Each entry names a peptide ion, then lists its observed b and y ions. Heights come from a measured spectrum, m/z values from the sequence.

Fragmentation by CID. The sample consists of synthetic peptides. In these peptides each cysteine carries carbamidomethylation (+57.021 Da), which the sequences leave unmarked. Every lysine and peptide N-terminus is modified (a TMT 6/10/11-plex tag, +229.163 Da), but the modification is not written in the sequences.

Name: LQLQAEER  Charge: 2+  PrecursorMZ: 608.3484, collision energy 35
(175.119,0.07) (y(1)+)
(252.624,0.03) (y(4)++)
(304.162,0.72) (y(2)+)
(316.654,0.01) (y(5)++)
(343.254,0.18) (b(1)+)
(433.204,0.02) (y(3)+)
(471.313,0.23) (b(2)+)
(504.241,0.06) (y(4)+)
(584.397,0.16) (b(3)+)
(632.300,0.06) (y(5)+)
(712.456,0.27) (b(4)+)
(745.384,0.12) (y(6)+)
(783.493,0.20) (b(5)+)
(873.442,0.26) (y(7)+)
(912.535,1.00) (b(6)+)
(1041.578,0.29) (b(7)+)

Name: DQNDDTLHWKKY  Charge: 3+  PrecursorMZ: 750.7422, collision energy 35
(345.197,0.13) (b(1)+)
(448.802,0.04) (y(3)++)
(473.256,0.03) (b(2)+)
(539.339,0.16) (y(2)+)
(541.842,0.41) (y(4)++)
(584.775,0.11) (b(8)++)
(587.299,0.06) (b(3)+)
(610.371,0.41) (y(5)++)
(666.913,0.06) (y(6)++)
(677.815,0.04) (b(9)++)
(702.326,0.36) (b(4)+)
(717.437,1.00) (y(7)++)
(774.951,0.38) (y(8)++)
(817.353,0.54) (b(5)+)
(832.464,0.03) (y(9)++)
(856.444,0.15) (b(10)++)
(889.486,0.07) (y(10)++)
(896.597,0.21) (y(3)+)
(918.400,0.12) (b(6)+)
(953.515,0.14) (y(11)++)
(1031.484,0.23) (b(7)+)
(1082.676,0.19) (y(4)+)
(1168.543,0.10) (b(8)+)
(1219.735,0.05) (y(5)+)
(1354.623,0.02) (b(9)+)
(1433.867,0.01) (y(7)+)

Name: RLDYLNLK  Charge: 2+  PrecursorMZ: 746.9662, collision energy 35
(376.276,0.15) (y(1)+)
(386.271,0.10) (b(1)+)
(489.360,0.09) (y(2)+)
(499.355,0.04) (b(2)+)
(502.790,0.02) (b(6)++)
(559.332,0.01) (b(7)++)
(603.403,0.11) (y(3)+)
(614.382,1.00) (b(3)+)
(716.487,0.20) (y(4)+)
(777.446,0.04) (b(4)+)
(879.550,0.98) (y(5)+)
(890.530,0.05) (b(5)+)
(994.577,0.09) (y(6)+)
(1004.573,0.10) (b(6)+)
(1107.661,0.15) (y(7)+)
(1117.657,0.11) (b(7)+)

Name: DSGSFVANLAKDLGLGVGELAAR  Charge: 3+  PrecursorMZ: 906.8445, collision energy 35
(317.193,0.01) (y(3)+)
(345.197,0.10) (b(1)+)
(430.277,0.13) (y(4)+)
(432.229,0.04) (b(2)+)
(489.251,0.04) (b(3)+)
(559.320,0.02) (y(5)+)
(576.283,0.07) (b(4)+)
(585.828,0.02) (y(12)++)
(616.341,0.12) (y(6)+)
(715.410,0.06) (y(7)+)
(723.351,0.18) (b(5)+)
(764.456,0.14) (y(13)++)
(772.431,0.33) (y(8)+)
(774.943,0.38) (b(11)++)
(799.975,0.21) (y(14)++)
(822.419,0.18) (b(6)+)
(832.456,1.00) (b(12)++)
(856.517,0.06) (y(15)++)
(885.515,0.22) (y(9)+)
(888.998,0.45) (b(13)++)
(893.457,0.13) (b(7)+)
(913.539,0.03) (y(16)++)
(917.509,0.21) (b(14)++)
(942.537,0.28) (y(10)+)
(949.057,0.15) (y(17)++)
(974.051,0.14) (b(15)++)
(998.591,0.08) (y(18)++)
(1002.562,0.25) (b(16)++)
(1007.500,0.14) (b(8)+)
(1052.096,0.22) (b(17)++)
(1055.621,0.72) (y(11)+)
(1072.125,0.07) (y(19)++)
(1080.607,0.03) (b(18)++)
(1115.641,0.06) (y(20)++)
(1120.584,0.10) (b(9)+)
(1144.152,0.07) (y(21)++)
(1145.128,0.30) (b(19)++)
(1170.648,0.19) (y(12)+)
(1187.668,0.43) (y(22)++)
(1191.621,0.09) (b(10)+)
(1201.670,0.15) (b(20)++)
(1237.189,0.14) (b(21)++)
(1272.707,0.25) (b(22)++)
(1527.906,0.05) (y(13)+)
(1598.943,0.05) (y(14)+)
(1663.906,0.01) (b(12)+)
(1826.070,0.01) (y(16)+)